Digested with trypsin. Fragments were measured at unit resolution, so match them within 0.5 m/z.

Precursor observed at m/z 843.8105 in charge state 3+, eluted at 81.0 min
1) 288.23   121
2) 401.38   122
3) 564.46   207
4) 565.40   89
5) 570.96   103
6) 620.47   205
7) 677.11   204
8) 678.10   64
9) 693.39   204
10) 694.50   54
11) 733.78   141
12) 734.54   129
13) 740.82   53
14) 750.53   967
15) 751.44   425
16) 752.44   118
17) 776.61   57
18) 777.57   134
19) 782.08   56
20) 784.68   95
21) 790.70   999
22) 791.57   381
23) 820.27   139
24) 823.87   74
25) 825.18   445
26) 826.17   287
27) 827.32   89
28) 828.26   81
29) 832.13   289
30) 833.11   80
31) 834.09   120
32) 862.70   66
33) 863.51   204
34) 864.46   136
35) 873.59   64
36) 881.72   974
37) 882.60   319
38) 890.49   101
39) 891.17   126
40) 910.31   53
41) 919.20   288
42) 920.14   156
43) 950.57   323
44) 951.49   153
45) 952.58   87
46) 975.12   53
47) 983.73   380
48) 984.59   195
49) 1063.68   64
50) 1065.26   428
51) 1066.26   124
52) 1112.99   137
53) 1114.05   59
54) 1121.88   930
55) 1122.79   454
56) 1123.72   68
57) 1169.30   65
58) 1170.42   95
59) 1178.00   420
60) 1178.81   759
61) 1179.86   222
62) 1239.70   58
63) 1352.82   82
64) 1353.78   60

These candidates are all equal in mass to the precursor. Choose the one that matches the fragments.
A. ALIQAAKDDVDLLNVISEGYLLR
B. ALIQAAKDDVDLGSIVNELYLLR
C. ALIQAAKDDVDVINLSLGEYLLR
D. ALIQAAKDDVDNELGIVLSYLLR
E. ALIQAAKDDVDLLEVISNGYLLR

ALIQAAKDDVDVINLSLGEYLLR, choice C. b and y ions with a match: 14 for A, 12 for B, 23 for C, 12 for D and 9 for E.

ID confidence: 90%
Explained peaks: y2 at 288.23; y3 at 401.38; y4 at 564.46; y4 iso1 at 565.40; b11^2 at 570.96; b12^2 at 620.47; b13^2 at 677.11; y5 at 693.39; y5 iso1 at 694.50; b14^2 at 733.78; y6 at 750.53; y6 iso1 at 751.44; b15^2 at 790.70; y22^3 at 820.27; b16-H2O^2 at 825.18; b16^2 at 834.09; y7 at 863.51; y7 iso1 at 864.46; b17-H2O^2 at 881.72; b17^2 at 890.49; b18-H2O^2 at 910.31; b18^2 at 919.20; y8 at 950.57; y8 iso1 at 951.49; b19^2 at 983.73; y9 at 1063.68; b20^2 at 1065.26; b21^2 at 1121.88; b22-H2O^2 at 1169.30; y10 or b22^2 at 1178.00; b12 at 1239.70; b13 at 1352.82; b13 iso1 at 1353.78